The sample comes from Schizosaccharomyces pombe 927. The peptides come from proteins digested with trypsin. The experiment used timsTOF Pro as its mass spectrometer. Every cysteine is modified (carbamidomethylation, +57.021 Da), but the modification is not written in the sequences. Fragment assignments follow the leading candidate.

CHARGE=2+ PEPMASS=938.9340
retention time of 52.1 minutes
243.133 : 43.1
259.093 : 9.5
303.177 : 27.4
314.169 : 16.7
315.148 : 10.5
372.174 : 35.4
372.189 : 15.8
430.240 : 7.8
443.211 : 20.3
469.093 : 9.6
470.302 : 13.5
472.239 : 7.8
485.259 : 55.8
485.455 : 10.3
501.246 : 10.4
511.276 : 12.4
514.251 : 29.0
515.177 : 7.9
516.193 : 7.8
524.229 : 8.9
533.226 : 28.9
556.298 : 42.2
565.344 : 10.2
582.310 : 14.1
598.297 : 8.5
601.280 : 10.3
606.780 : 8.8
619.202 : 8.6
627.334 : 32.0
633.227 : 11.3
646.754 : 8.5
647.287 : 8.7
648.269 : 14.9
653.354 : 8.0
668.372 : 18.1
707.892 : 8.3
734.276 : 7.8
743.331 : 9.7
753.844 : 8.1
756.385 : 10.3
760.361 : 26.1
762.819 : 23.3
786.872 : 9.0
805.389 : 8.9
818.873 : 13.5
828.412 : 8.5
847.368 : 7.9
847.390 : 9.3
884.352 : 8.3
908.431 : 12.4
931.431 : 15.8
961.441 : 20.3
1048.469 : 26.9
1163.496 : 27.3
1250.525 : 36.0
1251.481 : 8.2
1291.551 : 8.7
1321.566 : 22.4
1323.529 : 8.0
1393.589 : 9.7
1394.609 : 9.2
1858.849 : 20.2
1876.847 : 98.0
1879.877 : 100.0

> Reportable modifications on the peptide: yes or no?
No.

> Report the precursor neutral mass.
With 1.00728 as the proton mass, (m/z − 1.00728) × 2 = 1875.853 Da.

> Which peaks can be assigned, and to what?
243.133 b2, 303.177 y2, 314.169 int. EIA, 372.174 b3, 443.211 int. EEIA, 485.259 b4, 533.226 y4, 556.298 b5, 627.334 b6, 743.331 y6-NH3, 760.361 y6, 847.390 y7, 961.441 y8, 1048.469 y9, 1163.496 y10, 1250.525 y11, 1321.566 y12, 1876.847 parent

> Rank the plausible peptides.
LEEIAASDSNSLNDDQR (confidence 99%)

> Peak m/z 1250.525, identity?
That peak, m/z 1250.525, is y11: the last 11 residues (SDSNSLNDDQR), charge 1+.

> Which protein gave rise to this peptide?
Uncharacterized protein C12G12.07c (SPAC12G12.07c, Q09871), residues 47 to 63.

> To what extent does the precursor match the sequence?
+4.7 ppm, based on a calculated m/z of 938.9296.

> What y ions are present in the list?
y2, y4, y6, y7, y8, y9, y10, y11 and y12.